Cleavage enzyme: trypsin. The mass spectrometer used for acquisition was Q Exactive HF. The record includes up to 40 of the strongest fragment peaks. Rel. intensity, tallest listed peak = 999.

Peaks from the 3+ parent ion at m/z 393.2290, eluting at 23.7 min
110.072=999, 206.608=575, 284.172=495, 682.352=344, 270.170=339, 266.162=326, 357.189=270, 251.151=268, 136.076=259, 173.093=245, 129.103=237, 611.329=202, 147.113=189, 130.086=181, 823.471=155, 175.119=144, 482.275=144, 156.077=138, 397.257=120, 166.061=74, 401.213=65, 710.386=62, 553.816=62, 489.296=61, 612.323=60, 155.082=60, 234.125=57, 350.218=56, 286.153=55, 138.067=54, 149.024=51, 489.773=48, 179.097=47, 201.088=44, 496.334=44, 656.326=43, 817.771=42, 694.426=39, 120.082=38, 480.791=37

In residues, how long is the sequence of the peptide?
Its length is 10 residues.

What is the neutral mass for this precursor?
Applying (m/z − 1.00728) × 3 yields 1176.665 Da.

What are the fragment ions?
{"y1": 147.11, "y2": 284.17, "y3": 397.26, "y8++": 489.30, "y9++": 553.82, "b2": 201.09, "b3": 357.19, "b3++": 179.10, "b6": 682.35, "y1-H2O": 129.10, "y1-NH3": 130.09, "y2-H2O": 266.16, "y8-NH3++": 480.79, "a2": 173.09, "IH internal": 251.15, "ER internal": 286.15, "VIH internal": 350.22, "RPLD internal": 482.28, "imm. H": 110.07}

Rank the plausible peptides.
AERPLDVIHK
Certainty: high, 99%

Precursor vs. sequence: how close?
theoretical_mz=393.2278; error=+3.1 ppm.

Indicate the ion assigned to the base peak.
The signal at m/z 110.072 corresponds to imm. H, namely the immonium ion of histidine.